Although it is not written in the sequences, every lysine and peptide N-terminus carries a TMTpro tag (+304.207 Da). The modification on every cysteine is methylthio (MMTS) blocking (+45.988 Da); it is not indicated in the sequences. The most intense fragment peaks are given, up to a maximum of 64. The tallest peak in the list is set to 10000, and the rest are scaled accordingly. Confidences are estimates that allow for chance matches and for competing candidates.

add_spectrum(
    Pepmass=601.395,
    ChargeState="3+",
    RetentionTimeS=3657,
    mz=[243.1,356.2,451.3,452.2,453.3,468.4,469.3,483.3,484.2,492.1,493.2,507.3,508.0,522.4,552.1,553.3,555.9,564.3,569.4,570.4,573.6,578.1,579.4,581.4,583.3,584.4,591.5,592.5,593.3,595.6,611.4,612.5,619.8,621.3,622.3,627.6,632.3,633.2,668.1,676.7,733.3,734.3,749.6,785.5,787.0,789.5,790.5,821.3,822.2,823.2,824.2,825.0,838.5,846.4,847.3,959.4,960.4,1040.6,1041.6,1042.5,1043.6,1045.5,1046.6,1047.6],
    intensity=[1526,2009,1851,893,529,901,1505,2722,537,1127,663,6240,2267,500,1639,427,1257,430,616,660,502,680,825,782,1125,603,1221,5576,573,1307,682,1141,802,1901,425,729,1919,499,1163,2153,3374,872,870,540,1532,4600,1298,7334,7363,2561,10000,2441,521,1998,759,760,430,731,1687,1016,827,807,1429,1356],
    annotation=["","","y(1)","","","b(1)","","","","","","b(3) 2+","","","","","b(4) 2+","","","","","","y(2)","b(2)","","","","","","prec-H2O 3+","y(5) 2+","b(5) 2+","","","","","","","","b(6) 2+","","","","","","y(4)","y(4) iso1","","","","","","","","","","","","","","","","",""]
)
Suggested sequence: YLKPLQK
Chance of being right: 0.99
PTMs: only the fixed ones | Monoisotopic mass: 1801.1647 Da | Explained intensity: 21% | Taxon: Homo sapiens | Precursor neutral mass: 1801.163 Da | Order not fixed by the main ion series: none

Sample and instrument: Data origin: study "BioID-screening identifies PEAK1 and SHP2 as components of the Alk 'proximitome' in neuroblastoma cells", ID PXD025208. The origin of the sample is Homo sapiens. Recorded for this sample: strain: neuroblastoma cell line expressing inducible ALK-BirA*; material: cells; extract: streptavidin pull-down of biotinylated proteins. Digest: trypsin. Measured on Orbitrap Fusion Lumos (CID). Fragment m/z values are accurate only to about 0.5.